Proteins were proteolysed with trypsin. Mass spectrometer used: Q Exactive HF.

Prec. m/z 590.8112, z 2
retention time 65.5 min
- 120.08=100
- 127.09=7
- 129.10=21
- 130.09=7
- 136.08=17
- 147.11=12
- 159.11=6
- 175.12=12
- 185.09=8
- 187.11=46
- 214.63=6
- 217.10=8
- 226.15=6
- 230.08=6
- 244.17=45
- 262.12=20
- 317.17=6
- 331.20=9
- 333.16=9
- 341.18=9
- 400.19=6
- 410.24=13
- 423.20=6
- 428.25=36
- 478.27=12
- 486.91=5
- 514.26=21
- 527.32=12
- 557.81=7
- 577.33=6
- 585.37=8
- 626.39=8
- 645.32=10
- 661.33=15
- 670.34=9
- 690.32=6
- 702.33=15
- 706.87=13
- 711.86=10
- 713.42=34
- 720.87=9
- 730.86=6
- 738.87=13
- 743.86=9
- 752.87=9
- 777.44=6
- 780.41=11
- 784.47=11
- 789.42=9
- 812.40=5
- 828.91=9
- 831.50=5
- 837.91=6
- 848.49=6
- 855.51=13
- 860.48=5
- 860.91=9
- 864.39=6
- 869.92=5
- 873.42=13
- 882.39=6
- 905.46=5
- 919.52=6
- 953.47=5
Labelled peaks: {"175.12": "y1 +R", "423.20": "y3 +TM[Oxidation]", "777.44": "y6 +QLI", "919.52": "y8 +AA", "262.12": "b2 +FN", "333.16": "b3 +A", "585.37": "y5-CH4SO", "784.47": "y7-CH4SO", "855.51": "y8-CH4SO", "120.08": "imm. F"}
Call: FNAAQLITM[Oxidation]R, high, 95%
Modified residues: oxidation on M9
Elemental formula: C51H85N15O15S
Theoretical neutral mass: 1179.6070 Da
Share of listed intensity explained: 24%
Bonds covered: 5 of 9
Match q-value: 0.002